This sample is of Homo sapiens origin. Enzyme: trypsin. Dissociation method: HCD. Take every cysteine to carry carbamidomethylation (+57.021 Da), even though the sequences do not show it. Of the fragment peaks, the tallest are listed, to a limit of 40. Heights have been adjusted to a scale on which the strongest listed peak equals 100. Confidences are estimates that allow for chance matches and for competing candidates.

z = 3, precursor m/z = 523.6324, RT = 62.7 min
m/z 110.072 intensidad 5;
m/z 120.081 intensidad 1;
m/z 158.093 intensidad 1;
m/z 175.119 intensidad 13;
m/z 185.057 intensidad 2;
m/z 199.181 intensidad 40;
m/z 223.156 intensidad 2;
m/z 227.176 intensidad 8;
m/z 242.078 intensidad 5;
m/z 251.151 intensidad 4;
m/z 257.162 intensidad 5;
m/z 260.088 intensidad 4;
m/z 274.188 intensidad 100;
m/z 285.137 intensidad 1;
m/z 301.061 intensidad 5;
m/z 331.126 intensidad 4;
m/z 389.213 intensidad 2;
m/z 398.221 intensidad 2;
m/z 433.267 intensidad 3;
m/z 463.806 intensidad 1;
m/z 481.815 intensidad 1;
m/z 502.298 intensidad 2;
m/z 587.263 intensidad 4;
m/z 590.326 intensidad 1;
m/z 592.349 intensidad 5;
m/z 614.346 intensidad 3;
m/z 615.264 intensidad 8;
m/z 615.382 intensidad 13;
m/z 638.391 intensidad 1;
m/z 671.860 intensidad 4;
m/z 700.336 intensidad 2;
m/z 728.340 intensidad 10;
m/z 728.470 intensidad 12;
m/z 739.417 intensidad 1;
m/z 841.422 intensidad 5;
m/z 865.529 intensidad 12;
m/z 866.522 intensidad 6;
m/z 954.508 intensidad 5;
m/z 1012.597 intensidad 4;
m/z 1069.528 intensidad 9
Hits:
- LLDSGAFHLLLDVR [almost certain]
Formula: C72H117N19O20
Calculated monoisotopic mass: 1567.8722 Da
Explained intensity: 82%
From protein: Adenylyltransferase and sulfurtransferase MOCS3 (MOCS3, O95396)
Residues: 344-357
Taxon: Homo sapiens
Precursor neutral mass: 1567.875 Da
Order not fixed by the main ion series: S4-A6
Peak assignments: 110.072 -> imm(H), 120.081 -> imm(F), 158.093 -> y1-NH3, 175.119 -> y1, 199.181 -> a2, 223.156 -> int(HL-CO), 227.176 -> b2, 242.078 -> int(DSG-H2O), 251.151 -> int(HL), 257.162 -> y2-NH3, 260.088 -> int(DSG), 274.188 -> y2, 285.137 -> int(FH), 331.126 -> int(DSGA), 389.213 -> y3, 398.221 -> int(FHL), 433.267 -> y7++, 502.298 -> y4, 614.346 -> y11++, 615.382 -> y5, 671.860 -> y12++, 728.470 -> y6, 841.422 -> b8, 865.529 -> y7, 954.508 -> b9, 1012.597 -> y8